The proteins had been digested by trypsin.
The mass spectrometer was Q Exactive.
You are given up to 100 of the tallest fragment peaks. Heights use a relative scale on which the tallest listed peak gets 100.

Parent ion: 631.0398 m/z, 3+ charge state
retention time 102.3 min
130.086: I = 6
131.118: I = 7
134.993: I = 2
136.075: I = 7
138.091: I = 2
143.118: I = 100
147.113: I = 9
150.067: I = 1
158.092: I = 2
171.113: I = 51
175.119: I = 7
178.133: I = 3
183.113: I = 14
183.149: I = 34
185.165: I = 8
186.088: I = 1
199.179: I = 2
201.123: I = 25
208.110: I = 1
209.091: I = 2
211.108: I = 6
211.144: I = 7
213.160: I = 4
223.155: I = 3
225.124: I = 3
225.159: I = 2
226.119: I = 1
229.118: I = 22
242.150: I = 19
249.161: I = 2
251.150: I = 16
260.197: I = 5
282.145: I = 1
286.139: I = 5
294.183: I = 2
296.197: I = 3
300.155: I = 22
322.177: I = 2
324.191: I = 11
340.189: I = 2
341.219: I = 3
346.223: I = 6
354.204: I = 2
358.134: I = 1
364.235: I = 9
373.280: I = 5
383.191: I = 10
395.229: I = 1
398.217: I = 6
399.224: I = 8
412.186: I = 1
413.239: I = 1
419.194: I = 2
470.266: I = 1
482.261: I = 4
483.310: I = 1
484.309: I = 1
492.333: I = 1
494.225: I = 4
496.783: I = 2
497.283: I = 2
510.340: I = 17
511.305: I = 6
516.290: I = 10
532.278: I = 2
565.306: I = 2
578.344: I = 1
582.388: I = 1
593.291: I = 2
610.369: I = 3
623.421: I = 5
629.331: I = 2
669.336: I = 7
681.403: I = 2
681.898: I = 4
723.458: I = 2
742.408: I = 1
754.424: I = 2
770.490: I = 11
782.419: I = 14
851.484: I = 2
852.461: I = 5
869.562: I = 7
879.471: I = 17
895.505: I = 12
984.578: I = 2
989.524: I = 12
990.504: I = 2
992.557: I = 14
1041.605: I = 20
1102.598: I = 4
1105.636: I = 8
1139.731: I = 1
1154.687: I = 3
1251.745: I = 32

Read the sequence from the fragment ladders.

Converting the precursor at m/z 631.0398 (3+) to neutral mass gives 1890.098 Da.

y ladder from the C-terminus, baseline water + proton = 19.018:
y1 147.113: +128.095 = K
y2 260.197: +113.084 = L/I
y3 373.280: +113.083 = L/I
y4 510.340: +137.060 = H
y5 623.421: +113.081 = L/I
y6 770.490: +147.069 = F
y7 869.562: +99.072 = V
y8 984.578: +115.016 = D
y9 1041.605: +57.027 = G
y10 1154.687: +113.082 = L/I
y11 1251.745: +97.058 = P
Delta (MH+ - last y): 639.36 = a gap of unknown composition

b ladder as read from the N-terminus, with a proton (1.007) as the base:
b2 171.113: +170.106 = a gap (could be A + V, or G + L/I, in either order)
b3 300.155: +129.042 = E
b4 399.224: +99.069 = V

From b 399.224, y 1251.745 and the neutral mass: 241.14 = a gap (could be L/I + Q, in either order)

That gives <170.106>EV<241.14>PLGDVFLHLLK; these steps do not settle the rest. L stands for leucine or isoleucine, which have the same mass.

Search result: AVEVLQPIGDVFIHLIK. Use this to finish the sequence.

170.106 = AV (calculated 170.106)
241.14 = LQ (calculated 241.143)
Whole peptide: calculated 1890.098 Da, measured 1890.098.

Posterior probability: 99%
Interpreted peaks:
130.086 y1-NH3
143.118 a2
147.113 y1
171.113 b2
183.149 internal PI-CO
185.165 internal VL-CO
201.123 internal VE-CO
211.108 internal VE-H2O
211.144 internal PI
213.160 internal VL
223.155 internal IH-CO
226.119 internal QP
229.118 internal VE
242.150 internal LQ
251.150 internal IH
260.197 y2
282.145 b3-H2O
286.139 internal IGD
300.155 b3
341.219 internal VLQ
364.235 internal IHL
373.280 y3
383.191 internal PIGD
398.217 internal FIH
399.224 b4
419.194 internal GDVF
482.261 internal PIGDV
497.283 internal VFIH
510.340 y4
511.305 internal FIHL
623.421 y5
629.331 internal PIGDVF
681.403 y12-H2O(2+)
681.898 y12-NH3(2+)
770.490 y6
869.562 y7
984.578 y8
1041.605 y9
1154.687 y10
1251.745 y11